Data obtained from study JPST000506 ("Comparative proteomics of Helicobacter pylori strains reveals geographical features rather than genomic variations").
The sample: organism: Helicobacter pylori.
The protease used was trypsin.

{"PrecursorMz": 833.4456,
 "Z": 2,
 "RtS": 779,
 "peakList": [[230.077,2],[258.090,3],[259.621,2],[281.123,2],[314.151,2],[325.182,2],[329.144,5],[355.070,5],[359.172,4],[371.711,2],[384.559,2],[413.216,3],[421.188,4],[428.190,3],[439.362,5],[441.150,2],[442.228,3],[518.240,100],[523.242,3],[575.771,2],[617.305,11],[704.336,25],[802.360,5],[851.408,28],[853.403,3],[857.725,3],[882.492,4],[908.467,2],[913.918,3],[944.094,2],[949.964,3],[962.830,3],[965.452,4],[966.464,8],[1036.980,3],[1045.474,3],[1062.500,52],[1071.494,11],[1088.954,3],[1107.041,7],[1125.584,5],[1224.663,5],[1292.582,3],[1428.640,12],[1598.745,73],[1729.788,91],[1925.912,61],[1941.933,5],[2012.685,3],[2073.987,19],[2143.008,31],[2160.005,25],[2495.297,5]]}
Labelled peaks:
y9: 1125.58
y10 +V: 1224.66
b2 +[+57.0215]-DG: 230.08
b3 +V: 329.14
b4 +L: 442.23
Match: [+57.0215]-DGVLVFNQISEFLK
Probability: 20%
Also possible: D[+57.0215]GVLVFNQISEFLK (confidence 10%); something else (confidence 70%)
These differ only in where the modification sits.